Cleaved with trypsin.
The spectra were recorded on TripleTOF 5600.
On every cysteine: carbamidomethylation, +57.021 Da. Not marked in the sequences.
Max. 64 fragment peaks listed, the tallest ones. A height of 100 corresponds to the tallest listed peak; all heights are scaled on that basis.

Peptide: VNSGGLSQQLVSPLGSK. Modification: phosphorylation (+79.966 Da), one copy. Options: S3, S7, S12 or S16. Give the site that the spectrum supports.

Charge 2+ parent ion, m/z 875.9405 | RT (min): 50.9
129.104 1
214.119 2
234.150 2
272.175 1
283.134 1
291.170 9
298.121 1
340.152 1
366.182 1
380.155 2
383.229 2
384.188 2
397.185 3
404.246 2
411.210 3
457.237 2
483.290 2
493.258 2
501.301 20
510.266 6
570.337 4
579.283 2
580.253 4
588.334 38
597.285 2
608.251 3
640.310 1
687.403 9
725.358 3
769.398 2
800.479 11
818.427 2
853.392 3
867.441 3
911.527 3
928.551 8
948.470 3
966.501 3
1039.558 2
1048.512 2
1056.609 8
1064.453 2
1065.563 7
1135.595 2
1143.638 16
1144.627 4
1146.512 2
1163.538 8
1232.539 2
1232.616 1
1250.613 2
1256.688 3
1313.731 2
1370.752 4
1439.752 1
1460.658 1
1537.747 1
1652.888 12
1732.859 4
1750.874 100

It sits on S3: VNS(ph)GGLSQQLVSPLGSK. For b6 at 608.251, y11 at 1143.638 and y14 at 1370.752, S3 gives a match and placement on S7 gives none. S3 fits y6 at 588.334, y8 at 800.479 and y11 at 1143.638; the alternative, S12, fails to. Take y5 at 501.301, y6 at 588.334 and y11 at 1143.638: this evidence fits S3 and not S16.

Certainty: 99%
Peak assignments: 1750.874 = parent, 588.334 = y6, 501.301 = y5, 1143.638 = y11, 800.479 = y8, 687.403 = y7, 291.170 = y3, 928.551 = y9, 1056.609 = y10, 1163.538 = b11, 1065.563 = b11-H3PO4, 510.266 = b6-H3PO4, 580.253 = a6, 1370.752 = y14, 966.501 = b10-H3PO4, 911.527 = y9-NH3, 397.185 = b5-H3PO4, 725.358 = b8-H3PO4, 867.441 = parent-NH3++, 608.251 = b6, 1039.558 = y10-NH3, 769.398 = y15++, 214.119 = b2, 483.290 = y5-H2O, 404.246 = y4, 457.237 = LSQQ internal, 1146.512 = b11-NH3, 1313.731 = y13, 1537.747 = y15